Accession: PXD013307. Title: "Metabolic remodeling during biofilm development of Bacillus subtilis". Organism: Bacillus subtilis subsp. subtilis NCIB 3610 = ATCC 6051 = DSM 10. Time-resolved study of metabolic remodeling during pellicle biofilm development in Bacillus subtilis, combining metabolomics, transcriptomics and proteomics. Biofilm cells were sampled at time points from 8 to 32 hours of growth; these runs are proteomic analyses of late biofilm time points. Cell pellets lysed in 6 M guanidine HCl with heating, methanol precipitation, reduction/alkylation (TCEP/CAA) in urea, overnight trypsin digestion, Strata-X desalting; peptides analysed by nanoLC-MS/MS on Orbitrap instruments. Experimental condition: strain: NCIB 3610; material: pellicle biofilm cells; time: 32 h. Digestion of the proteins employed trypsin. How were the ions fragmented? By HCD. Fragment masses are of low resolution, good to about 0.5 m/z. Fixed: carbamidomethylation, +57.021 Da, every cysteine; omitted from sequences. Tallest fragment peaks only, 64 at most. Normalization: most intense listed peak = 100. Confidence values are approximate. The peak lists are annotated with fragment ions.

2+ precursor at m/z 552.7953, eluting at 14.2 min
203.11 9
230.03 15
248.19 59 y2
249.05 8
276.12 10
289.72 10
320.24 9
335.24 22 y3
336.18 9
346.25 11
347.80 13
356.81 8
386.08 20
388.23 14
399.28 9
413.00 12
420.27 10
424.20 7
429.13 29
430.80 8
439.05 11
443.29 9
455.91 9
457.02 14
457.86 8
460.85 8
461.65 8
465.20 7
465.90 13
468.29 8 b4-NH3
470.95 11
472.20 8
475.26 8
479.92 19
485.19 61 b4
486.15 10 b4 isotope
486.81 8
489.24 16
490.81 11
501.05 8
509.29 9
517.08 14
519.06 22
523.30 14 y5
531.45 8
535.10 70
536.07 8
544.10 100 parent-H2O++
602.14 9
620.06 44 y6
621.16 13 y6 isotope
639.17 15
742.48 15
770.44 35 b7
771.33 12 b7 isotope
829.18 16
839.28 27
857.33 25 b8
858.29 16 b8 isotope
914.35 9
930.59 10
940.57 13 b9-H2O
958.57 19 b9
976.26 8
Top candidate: RKAEPGMSTK (0.99)
Mods: none | Calculated monoisotopic mass: 1103.5757 Da | Explained intensity: 42% | Protein match: Methionine aminopeptidase 2 (mapB, O34484) | Position in protein: 28-37 | Organism: Bacillus subtilis | Precursor neutral mass: 1103.576 Da